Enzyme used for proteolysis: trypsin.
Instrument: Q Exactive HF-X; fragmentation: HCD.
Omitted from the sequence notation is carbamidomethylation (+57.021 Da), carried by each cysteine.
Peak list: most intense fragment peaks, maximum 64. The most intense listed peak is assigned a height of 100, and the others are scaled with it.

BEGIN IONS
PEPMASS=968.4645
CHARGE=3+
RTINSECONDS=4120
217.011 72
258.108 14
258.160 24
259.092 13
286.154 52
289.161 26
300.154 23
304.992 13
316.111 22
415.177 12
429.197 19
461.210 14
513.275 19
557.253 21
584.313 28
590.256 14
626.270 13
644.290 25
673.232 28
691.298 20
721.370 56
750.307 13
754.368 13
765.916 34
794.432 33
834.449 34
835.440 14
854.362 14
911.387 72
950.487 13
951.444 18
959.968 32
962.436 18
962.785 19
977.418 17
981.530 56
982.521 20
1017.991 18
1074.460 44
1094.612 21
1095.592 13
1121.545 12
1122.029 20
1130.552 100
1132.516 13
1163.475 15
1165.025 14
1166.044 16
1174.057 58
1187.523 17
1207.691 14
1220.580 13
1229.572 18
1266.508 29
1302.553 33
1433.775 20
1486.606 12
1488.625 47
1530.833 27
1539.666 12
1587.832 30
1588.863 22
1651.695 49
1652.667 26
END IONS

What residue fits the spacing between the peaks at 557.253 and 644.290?
It works out to 87.037, which fits serine (S) (residue mass 87.032).

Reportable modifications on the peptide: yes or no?
No, nothing to report.

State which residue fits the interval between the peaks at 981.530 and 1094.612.
The observed gap, 113.082, agrees with the residue mass of leucine or isoleucine (L/I), 113.084.

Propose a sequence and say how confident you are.
IGEEQSPEDSEDGPPELLFIHAGHTAK
Estimated probability: 99%

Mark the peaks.
1130.55 y21(2+)
1174.06 y22(2+)
981.53 y9
721.37 y7
834.45 y8
765.92 y14(2+)
794.43 y15(2+)
959.97 y18(2+)
1587.83 y15
673.23 PEDSED internal
584.31 y6
1530.83 y14
644.29 b6
300.15 b3
316.11 GEE internal
557.25 b5
1094.61 y10
1433.78 y13
1122.03 y21-17(2+)
962.79 prec-17(3+)
513.28 y5
429.20 b4
1229.57 y23-17(2+)
962.44 prec-18(3+)
1187.52 b22-17(2+)
258.11 EQ internal
1207.69 y11
259.09 EE internal
626.27 b6-18
1121.55 y21-18(2+)

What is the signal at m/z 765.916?
At m/z 765.916: y14(2+), corresponding to the last 14 residues (PPELLFIHAGHTAK), charge 2+.

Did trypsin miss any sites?
Zero missed sites.

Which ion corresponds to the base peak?
The peak at m/z 1130.552 is y21(2+): the last 21 residues (PEDSEDGPPELLFIHAGHTAK), charge 2+.